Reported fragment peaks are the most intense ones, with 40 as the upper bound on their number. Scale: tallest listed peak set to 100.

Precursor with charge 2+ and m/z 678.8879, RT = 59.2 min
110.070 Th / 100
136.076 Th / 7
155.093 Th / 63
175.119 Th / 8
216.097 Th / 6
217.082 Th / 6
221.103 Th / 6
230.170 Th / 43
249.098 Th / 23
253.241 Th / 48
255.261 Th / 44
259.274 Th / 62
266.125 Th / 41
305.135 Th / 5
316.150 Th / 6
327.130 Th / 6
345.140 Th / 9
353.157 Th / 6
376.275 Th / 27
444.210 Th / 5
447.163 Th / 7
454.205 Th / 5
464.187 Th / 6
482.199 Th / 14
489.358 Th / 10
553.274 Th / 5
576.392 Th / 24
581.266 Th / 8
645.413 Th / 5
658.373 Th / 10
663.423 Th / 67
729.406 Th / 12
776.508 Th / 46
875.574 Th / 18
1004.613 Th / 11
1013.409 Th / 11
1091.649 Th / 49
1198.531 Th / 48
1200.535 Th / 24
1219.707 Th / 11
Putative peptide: HQSEVISSLK(tmt) 0.99
Modifications: a TMT 6/10/11-plex tag on K10
Molecular formula: C56[13C]4H102N15[15N]O19
Calculated monoisotopic mass: 1355.7612 Da
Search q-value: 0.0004
Measured neutral mass: 1355.761 Da
Labelled peaks:
110.070 Th / 100 <immonium H>
136.076 Th / 7 <unassigned>
155.093 Th / 63 <unassigned>
175.119 Th / 8 <unassigned>
216.097 Th / 6 <int. QS>
217.082 Th / 6 <int. SE>
221.103 Th / 6 <unassigned>
230.170 Th / 43 <whole tag>
249.098 Th / 23 <b(2)-NH3+>
253.241 Th / 48 <unassigned>
255.261 Th / 44 <unassigned>
259.274 Th / 62 <unassigned>
266.125 Th / 41 <b(2)+>
305.135 Th / 5 <unassigned>
316.150 Th / 6 <int. SEV>
327.130 Th / 6 <int. QSE-H2O>
345.140 Th / 9 <int. QSE>
353.157 Th / 6 <b(3)+>
376.275 Th / 27 <y(1)+>
444.210 Th / 5 <int. QSEV>
447.163 Th / 7 <unassigned>
454.205 Th / 5 <a(4)+>
464.187 Th / 6 <b(4)-H2O+>
482.199 Th / 14 <b(4)+>
489.358 Th / 10 <y(2)+>
553.274 Th / 5 <a(5)+>
576.392 Th / 24 <y(3)+>
581.266 Th / 8 <b(5)+>
645.413 Th / 5 <y(4)-H2O+>
658.373 Th / 10 <unassigned>
663.423 Th / 67 <y(4)+>
729.406 Th / 12 <unassigned>
776.508 Th / 46 <y(5)+>
875.574 Th / 18 <y(6)+>
1004.613 Th / 11 <y(7)+>
1013.409 Th / 11 <unassigned>
1091.649 Th / 49 <y(8)+>
1198.531 Th / 48 <unassigned>
1200.535 Th / 24 <unassigned>
1219.707 Th / 11 <y(9)+>

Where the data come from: The specimen is from Mytilus galloprovincialis. Sample details: run type: fraction series; material: gills; mixed conditions: control, solvent control (acetone) and TDCPP 10 µg/L at 7 and 28 days; extract: high pH reversed-phase peptide fraction; fraction: fraction 7. Proteins were proteolysed with trypsin. Mass spectrometer used: LTQ Orbitrap Elite.